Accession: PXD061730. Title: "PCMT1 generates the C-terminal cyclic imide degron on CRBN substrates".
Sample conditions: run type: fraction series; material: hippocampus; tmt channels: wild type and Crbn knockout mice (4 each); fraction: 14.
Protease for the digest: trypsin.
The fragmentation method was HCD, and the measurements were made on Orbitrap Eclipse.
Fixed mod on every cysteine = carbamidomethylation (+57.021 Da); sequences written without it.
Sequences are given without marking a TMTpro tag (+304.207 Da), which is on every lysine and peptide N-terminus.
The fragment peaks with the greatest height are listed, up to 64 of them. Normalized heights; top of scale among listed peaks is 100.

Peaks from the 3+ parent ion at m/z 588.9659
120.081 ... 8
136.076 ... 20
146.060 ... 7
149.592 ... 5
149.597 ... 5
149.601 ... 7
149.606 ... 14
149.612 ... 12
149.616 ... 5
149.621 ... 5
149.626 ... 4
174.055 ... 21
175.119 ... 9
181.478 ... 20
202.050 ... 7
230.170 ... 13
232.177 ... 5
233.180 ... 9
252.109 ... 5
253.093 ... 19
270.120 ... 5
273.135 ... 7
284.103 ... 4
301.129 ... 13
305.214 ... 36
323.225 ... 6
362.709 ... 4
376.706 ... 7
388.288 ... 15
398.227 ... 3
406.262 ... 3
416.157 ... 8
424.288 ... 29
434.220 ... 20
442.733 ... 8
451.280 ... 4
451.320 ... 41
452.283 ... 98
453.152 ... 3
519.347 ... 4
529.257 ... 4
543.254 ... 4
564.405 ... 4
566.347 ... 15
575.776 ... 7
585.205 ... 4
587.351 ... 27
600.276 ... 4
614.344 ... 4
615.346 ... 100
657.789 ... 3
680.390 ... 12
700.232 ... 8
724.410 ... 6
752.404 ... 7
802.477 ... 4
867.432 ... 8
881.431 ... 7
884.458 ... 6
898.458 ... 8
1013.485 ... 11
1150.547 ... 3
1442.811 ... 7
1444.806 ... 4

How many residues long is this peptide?
It has 8 residues.

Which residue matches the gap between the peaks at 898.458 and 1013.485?
Peak-to-peak difference 115.027; matches aspartate (D), residue mass 115.027.

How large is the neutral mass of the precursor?
1763.876 Da, found by subtracting 1.00728 from the m/z and multiplying the difference by 3.

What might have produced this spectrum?
FYHDW(+31.99)NDK
Probability correct: 0.90

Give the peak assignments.
y1 = 451.320 | y2 = 566.347 | y3 = 680.390 | y4 = 898.458 | y5 = 1013.485 | y6 = 1150.547 | y6^2+ = 575.776 | b1 = 452.283 | b2 = 615.346 | b3 = 752.404 | b3^2+ = 376.706 | b4 = 867.432 | b4^2+ = 434.220 | b5^2+ = 543.254 | b6^2+ = 600.276 | b7^2+ = 657.789 | y4-NH3 = 881.431 | a1 = 424.288 | a2 = 587.351 | a3 = 724.410 | HD internal = 253.093 | YH-CO internal = 273.135 | YH internal = 301.129 | YHD internal = 416.157 | HDW(+31.99)N internal = 585.205 | Imm-F = 120.081 | Imm-Y = 136.076 | intact tag = 305.214

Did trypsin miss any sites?
Zero.

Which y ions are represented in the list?
y1, y2, y3, y4, y5 and y6.

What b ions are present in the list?
b1, b2, b3, b4, b5, b6 and b7.

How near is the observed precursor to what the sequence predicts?
m/z calculated: 588.9661. Resulting error: -0.3 ppm.